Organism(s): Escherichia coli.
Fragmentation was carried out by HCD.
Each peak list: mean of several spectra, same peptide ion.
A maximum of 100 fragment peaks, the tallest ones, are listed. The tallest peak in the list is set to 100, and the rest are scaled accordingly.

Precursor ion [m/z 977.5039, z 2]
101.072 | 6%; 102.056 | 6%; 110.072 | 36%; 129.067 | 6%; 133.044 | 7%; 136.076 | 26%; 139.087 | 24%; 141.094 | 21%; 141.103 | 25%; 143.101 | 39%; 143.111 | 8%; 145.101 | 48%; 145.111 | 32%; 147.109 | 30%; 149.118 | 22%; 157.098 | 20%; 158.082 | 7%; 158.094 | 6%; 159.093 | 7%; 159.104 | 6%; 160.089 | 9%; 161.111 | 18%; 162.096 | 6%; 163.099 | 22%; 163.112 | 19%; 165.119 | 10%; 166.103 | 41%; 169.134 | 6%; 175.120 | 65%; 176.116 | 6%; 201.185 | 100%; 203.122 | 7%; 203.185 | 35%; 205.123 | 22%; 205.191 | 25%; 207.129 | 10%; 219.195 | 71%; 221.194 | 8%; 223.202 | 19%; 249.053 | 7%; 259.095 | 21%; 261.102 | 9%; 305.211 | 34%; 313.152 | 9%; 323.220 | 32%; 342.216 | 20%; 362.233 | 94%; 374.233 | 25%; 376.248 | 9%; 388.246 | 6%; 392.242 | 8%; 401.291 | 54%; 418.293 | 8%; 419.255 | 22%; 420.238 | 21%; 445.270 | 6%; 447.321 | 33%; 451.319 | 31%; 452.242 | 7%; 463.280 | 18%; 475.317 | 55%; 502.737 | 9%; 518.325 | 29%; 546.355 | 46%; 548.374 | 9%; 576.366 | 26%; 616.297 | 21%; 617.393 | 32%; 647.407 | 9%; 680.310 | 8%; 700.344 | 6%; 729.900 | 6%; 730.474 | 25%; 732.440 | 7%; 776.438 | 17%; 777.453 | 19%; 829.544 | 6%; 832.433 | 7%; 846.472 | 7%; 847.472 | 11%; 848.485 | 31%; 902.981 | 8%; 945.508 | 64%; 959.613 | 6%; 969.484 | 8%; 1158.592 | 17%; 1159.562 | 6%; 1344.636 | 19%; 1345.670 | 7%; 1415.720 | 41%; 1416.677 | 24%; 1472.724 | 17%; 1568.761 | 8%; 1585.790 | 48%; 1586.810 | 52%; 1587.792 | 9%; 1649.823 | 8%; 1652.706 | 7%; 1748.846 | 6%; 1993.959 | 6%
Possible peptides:
#1 [iTRAQ8plex]-GIAWNTQSEM[Oxidation]DLLR, probability 99%
Mods: an iTRAQ 8-plex tag on the N-terminus and oxidation on M10
Elemental formula: C77[13C]7H136N23[15N]O27S
Share of listed intensity explained: 24%
Cleavages seen: 7 of 13
Species: Escherichia coli
Labelled peaks: y1 (175.12) | y3 (401.29) | b1 (362.23) | b2 (475.32) | b3 (546.36) | b4 (732.44) | b5 (846.47) | y1-NH3 (158.09) | y11-CH4SO (1344.64) | b12-NH3 (1649.82) | a2 (447.32) | precursor-CH4SO²⁺ (945.51) | imm. Q (101.07) | imm. E (102.06) | imm. W (159.09) | cleaved tag (305.21)